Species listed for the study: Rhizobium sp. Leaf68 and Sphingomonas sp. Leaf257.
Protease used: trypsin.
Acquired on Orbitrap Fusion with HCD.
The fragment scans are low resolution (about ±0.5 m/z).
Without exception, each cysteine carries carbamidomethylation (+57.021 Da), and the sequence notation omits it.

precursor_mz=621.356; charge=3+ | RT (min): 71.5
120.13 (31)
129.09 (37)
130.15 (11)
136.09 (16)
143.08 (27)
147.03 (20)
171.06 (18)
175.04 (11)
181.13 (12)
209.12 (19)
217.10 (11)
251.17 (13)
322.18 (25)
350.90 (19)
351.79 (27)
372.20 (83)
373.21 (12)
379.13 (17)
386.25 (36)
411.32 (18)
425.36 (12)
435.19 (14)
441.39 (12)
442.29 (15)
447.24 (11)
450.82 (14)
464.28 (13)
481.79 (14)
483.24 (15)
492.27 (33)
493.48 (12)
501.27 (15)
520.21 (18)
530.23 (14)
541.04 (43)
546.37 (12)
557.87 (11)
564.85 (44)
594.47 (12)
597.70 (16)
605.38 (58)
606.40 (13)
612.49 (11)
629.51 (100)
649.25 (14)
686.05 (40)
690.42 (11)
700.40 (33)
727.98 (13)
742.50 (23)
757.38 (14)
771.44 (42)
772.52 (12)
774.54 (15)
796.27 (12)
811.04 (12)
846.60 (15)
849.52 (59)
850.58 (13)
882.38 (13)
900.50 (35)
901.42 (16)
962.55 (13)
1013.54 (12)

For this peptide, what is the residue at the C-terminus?
Lysine (K)

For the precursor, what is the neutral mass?
Computed: 1861.046 Da. Method: (m/z − 1.00728) × 3.

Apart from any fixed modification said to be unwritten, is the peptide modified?
No, nothing to report.

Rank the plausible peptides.
AVAHLLPFIEAAKEPGAK (99%)

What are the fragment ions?
Imm-F (120.13), y1-18 (129.09), a2 (143.08), y1 (147.03), b2 (171.06), y5^2 (251.17), y7^2 (350.90), b7^2 (351.79), y4 (372.20), y4 13C (373.21), b4 (379.13), y8^2 (386.25), b8^2 (425.36), y9^2 (450.82), a5 (464.28), b9^2 (481.79), y5-18 (483.24), b5 (492.27), y5 (501.27), y15^3 (541.04), b10^2 (546.37), y16^3 (564.85), b6 (605.38), b6 13C (606.40), y12^2 (629.51), y13^2 (686.05), y7 (700.40), y14^2 (742.50), y8 (771.44), y8 13C (772.52), y15^2 (811.04), y16^2 (846.60), b8 (849.52), b8 13C (850.58), y9 (900.50), y9 13C (901.42), b9 (962.55), y10 (1013.54)